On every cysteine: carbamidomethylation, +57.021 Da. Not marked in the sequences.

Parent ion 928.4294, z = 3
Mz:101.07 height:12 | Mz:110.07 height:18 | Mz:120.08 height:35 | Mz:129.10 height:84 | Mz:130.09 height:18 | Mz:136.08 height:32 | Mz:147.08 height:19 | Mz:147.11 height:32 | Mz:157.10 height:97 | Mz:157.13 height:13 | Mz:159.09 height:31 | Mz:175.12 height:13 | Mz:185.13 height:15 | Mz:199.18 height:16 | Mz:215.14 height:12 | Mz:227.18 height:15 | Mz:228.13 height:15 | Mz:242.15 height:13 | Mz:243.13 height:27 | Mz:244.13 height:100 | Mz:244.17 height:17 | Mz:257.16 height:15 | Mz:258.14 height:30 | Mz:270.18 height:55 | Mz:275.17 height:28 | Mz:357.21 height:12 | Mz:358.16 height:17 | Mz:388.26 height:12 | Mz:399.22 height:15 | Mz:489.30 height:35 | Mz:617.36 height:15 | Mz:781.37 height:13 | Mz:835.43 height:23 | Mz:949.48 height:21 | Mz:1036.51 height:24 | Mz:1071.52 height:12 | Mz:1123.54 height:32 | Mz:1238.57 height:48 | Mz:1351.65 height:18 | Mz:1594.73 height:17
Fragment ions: 147.11 y1 +K, 275.17 y2 +Q, 388.26 y3 +I, 489.30 y4 +T, 617.36 y5 +Q, 835.43 y7 +SM, 949.48 y8 +N, 1036.51 y9 +S, 1123.54 y10 +S, 1238.57 y11 +D, 1351.65 y12 +L, 1594.73 y15 +GDA, 157.10 b1 +[Carbamyl]-L, 270.18 b2 +L, 399.22 b3 +E, 130.09 y1-NH3, 257.16 y2-H2O, 258.14 y2-NH3, 129.10 a1, 157.13 internal AL-CO, 185.13 internal AL, 215.14 internal TI, 228.13 internal NL, 242.15 internal IQ, 243.13 internal LE, 358.16 internal LED, 101.07 immonium Q, 120.08 immonium F
Interpretation: [Carbamyl]-LLEDGEDFNLGDALDSSNSMQTIQK - firm
PTMs: carbamylation on the N-terminus
Molecular formula: C115H183N31O47S
Share of listed intensity explained: 72%
Cleavages seen: 15 of 24
Observed mass: 2782.266 Da
Residues the ladder does not order: D4-L10, G11-A13, S19-M20

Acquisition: The sample was taken from Homo sapiens. Recorded for this sample: material: saliva; clinical group: healthy; fraction: 1. Digest: trypsin. The fragments were produced by HCD.